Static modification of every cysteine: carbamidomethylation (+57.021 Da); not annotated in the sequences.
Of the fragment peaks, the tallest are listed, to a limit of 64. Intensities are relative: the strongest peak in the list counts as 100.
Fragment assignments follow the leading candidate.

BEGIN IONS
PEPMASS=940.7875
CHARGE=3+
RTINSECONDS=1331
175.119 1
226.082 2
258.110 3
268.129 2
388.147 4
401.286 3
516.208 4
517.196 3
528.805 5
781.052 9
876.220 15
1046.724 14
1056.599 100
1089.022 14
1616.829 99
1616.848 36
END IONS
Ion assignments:
y1 175.119
internal EQ 258.110
b4 388.147
y3 401.286
b5 516.208
y9++ 528.805
y9 1056.599
y15 1616.848
Potential peptides:
  SGNEQQTTTEQPSTSSTPSVEKDILR (60%)
Neutral mass: 2819.341 Da

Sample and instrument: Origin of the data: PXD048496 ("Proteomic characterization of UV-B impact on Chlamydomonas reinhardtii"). The analysed material came from Chlamydomonas reinhardtii. Conditions of this sample: material: cells, membrane-enriched pellet; treatment: control (UV-B blocked); time: 16 h; medium: High Salt Medium. The digest was prepared with trypsin. Mass spectrometer used: Q Exactive HF.